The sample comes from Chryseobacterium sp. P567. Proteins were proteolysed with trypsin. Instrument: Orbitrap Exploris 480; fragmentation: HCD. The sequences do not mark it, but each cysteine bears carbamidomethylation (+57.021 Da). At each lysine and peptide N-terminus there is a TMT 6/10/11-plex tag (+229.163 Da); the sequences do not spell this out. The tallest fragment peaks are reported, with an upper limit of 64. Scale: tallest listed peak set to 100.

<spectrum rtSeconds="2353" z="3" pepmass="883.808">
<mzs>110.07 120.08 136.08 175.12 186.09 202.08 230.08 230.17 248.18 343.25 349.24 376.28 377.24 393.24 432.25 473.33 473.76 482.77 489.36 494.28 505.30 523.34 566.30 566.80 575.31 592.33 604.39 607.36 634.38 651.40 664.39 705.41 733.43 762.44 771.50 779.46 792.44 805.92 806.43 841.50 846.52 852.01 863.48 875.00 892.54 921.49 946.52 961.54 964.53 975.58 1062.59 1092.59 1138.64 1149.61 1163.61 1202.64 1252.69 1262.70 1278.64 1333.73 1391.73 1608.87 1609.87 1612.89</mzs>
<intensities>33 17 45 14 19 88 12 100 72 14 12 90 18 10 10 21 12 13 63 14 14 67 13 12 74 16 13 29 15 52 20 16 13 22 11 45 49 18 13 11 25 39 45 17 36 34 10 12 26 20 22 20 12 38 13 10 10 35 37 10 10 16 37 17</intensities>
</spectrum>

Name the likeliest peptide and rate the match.
YTLGQATQGLANYM[Oxidation]LQQFK
Conf.: 99%

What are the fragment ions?
120.08,immonium F
136.08,immonium Y
186.09,internal GQ
230.17,intact tag
376.28,y1+
393.24,b1+
494.28,b2+
523.34,y2+
607.36,b3+
634.38,y3-NH3+
651.40,y3+
664.39,b4+
762.44,y4-NH3+
779.46,y4+
792.44,b5+
863.48,b6+
892.54,y5+
946.52,b7-H2O+
964.53,b7+
975.58,y6-CH4SO+
1092.59,b8+
1138.64,y7-CH4SO+
1149.61,b9+
1202.64,y7+
1252.69,y8-CH4SO+
1262.70,b10+
1333.73,b11+